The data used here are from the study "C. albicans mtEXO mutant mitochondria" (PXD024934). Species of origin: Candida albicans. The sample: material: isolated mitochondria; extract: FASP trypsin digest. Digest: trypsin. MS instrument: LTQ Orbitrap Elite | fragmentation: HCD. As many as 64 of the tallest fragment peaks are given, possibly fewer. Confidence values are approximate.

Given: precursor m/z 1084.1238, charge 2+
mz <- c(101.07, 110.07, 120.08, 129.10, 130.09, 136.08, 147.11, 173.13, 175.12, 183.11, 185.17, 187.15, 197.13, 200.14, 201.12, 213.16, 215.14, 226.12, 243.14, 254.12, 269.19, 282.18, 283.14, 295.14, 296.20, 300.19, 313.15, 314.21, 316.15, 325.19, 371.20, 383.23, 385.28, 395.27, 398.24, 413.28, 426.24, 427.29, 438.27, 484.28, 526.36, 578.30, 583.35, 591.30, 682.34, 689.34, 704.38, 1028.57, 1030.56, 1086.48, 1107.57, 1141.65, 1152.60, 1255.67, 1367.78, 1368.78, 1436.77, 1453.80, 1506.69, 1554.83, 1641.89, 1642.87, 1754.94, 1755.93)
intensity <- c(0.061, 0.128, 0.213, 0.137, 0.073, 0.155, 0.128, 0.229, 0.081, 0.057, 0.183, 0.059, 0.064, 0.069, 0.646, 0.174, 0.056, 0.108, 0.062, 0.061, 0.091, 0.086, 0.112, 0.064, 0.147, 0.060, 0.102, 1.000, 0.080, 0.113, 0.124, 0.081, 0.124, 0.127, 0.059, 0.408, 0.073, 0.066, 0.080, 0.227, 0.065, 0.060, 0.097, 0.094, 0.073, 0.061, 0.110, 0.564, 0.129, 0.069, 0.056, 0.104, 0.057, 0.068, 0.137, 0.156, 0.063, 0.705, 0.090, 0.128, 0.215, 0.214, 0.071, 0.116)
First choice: SLLVLSTPTNLPQVIEDSIK, probability 99%
Modified residues: none
Formula: C97H167N23O32
Error: +8.4 ppm
Share of listed intensity explained: 68%
Backbone bonds with an ion: 10 of 19
Protein match: FIST domain-containing protein (CAALFM_C501190WA, A0A1D8PN37)
Residues: 37-56
Organism: Candida albicans
Neutral mass: 2166.233 Da
Residues the ladder does not order: S1-L2, S6-T7, P8-N10, P12-V14, E16-I19
Fragment ions:
ion	m/z
immonium Q	101.07
y(1)-H2O	129.10
y(1)-NH3	130.09
y(1)	147.11
a(2)	173.13
b(2)-H2O	183.11
LV-CO internal	185.17
b(2)	201.12
LV internal	213.16
IE-CO internal	215.14
PQ internal	226.12
IE internal	243.14
VLS-H2O internal	282.18
PTN-H2O internal	295.14
b(3)-H2O	296.20
VLS internal	300.19
PTN internal	313.15
b(3)	314.21
DSI internal	316.15
NLP internal	325.19
a(4)	385.28
b(4)-H2O	395.27
b(4)	413.28
PTNL internal	426.24
LPQV internal	438.27
b(5)	526.36
y(5)	591.30
PQVIED internal	682.34
y(6)	704.38
y(9)	1028.57
y(10)	1141.65
y(13)-NH3	1436.77
y(13)	1453.80
y(15)	1641.89
y(16)	1754.94